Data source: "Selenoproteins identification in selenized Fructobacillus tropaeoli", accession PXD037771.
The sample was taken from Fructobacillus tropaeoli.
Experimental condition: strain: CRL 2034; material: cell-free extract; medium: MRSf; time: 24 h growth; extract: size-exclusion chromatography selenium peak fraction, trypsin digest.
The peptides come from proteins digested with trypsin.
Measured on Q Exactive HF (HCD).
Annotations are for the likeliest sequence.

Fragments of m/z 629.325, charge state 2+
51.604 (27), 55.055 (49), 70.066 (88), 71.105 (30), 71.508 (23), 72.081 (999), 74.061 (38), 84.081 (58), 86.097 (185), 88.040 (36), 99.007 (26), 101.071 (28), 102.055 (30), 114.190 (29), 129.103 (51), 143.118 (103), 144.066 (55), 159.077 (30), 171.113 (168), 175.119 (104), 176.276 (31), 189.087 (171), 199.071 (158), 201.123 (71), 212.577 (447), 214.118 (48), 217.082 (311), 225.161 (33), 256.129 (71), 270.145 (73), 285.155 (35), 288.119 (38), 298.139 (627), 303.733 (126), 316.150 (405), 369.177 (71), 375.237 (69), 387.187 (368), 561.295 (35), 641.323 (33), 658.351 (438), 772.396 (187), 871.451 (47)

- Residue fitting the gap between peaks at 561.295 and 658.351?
  The gap equals 97.056 and corresponds to proline (P), which has a residue mass of 97.053.

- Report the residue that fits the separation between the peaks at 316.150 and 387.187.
  Difference 71.037, in line with alanine (A) (residue mass 71.037).

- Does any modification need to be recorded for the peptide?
  Negative.

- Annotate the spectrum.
  175.12 y1 +R, 375.24 y3 +TV, 561.30 y5 +GE, 658.35 y6 +P, 772.40 y7 +N, 217.08 b2 +DT, 316.15 b3 +V, 387.19 b4 +A, 641.32 y6-NH3, 199.07 b2-H2O, 298.14 b3-H2O, 369.18 b4-H2O, 88.04 a1, 189.09 a2, 143.12 VA-CO internal, 171.11 VA internal, 201.12 TV internal, 214.12 VN internal, 285.16 AVN internal, 288.12 GET internal, 70.07 immonium P, 72.08 immonium V, 74.06 immonium T, 102.06 immonium E

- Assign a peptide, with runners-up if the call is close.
  DTVAVNPGETVR (99%)

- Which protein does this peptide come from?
  Multicopper oxidase with three cupredoxin domains (Includes cell division protein FtsP and spore coat protein CotA) (SufI) (R53137_KAKDMLNK_00005, A0ABN9YHI6), residues 425 to 436.